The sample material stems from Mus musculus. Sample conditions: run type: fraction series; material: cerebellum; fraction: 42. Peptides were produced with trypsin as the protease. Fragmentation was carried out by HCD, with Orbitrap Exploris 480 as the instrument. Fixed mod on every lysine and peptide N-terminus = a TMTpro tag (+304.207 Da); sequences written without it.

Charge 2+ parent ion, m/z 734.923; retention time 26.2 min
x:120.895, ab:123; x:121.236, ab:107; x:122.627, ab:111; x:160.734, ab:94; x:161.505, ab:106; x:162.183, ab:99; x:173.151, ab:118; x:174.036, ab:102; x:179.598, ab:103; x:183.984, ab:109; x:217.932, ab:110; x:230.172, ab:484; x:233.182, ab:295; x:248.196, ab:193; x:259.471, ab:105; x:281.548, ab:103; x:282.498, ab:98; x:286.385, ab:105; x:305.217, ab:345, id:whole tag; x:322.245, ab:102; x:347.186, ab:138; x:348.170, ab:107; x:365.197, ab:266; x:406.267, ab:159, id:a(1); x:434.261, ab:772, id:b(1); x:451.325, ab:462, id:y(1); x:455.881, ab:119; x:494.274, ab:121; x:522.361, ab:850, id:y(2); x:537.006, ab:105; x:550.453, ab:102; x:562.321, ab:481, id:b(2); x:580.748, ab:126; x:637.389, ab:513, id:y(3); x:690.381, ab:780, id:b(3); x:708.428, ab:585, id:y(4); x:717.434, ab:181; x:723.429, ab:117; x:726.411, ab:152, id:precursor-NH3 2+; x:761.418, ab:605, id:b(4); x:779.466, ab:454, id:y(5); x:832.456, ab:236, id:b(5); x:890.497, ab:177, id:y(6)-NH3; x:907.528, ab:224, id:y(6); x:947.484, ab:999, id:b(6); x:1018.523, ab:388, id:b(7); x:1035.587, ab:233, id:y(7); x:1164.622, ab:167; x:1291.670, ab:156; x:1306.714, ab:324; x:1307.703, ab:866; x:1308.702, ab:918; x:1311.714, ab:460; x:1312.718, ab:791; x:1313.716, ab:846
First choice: EQQAADAK (confidence 99%)
Modified residues: only the fixed ones; Monoisotopic mass: 1467.8179 Da; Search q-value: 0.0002; Observed mass: 1467.831 Da; Stretches of unproven order: none